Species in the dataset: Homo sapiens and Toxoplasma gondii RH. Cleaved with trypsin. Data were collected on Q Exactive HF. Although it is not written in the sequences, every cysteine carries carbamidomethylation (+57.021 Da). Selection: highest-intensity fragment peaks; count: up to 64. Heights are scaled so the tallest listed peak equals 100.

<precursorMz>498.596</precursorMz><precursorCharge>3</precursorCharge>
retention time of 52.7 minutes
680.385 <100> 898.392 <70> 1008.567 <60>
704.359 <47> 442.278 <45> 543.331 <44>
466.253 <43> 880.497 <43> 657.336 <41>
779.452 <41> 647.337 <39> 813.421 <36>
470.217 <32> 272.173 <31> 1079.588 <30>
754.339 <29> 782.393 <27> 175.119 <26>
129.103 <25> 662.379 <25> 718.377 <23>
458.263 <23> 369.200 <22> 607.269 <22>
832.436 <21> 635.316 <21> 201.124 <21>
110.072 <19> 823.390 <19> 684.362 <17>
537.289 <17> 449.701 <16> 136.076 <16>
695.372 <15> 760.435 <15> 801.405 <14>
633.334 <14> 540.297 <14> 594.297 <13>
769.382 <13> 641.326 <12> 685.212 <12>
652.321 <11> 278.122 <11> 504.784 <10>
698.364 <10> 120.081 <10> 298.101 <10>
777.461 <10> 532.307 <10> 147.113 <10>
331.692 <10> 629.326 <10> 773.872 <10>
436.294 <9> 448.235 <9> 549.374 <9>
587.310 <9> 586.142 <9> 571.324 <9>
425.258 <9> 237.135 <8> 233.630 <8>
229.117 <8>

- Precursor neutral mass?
  1492.766 Da [(m/z − 1.00728) × 3].

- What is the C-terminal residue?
  R, arginine.

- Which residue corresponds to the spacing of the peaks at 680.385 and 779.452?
  The two peaks differ by 99.067; this matches valine (V), residue mass 99.068.

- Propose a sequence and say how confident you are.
  VEGEAGATVHTPLGR
Posterior probability: 0.99

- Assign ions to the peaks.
  y6 (680.39), y10 (1008.57), y4 (442.28), y5 (543.33), y8 (880.50), y7 (779.45), y11 (1079.59), y1 (175.12), y6-H2O (662.38), a2 (201.12), Imm-H (110.07), y13^2 (633.33), y11^2 (540.30), y10^2 (504.78), y6-H2O^2 (331.69), y4-NH3 (425.26), b2 (229.12)

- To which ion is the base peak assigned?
  The ion y6 accounts for m/z 680.385: the last 6 residues (HTPLGR), charge 1+.

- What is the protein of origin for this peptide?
  Transmembrane protein (BN1205_088430, A0A0F7V1K4, Toxoplasma gondii), residues 2168 to 2182 (other genes whose proteins hold it: 1).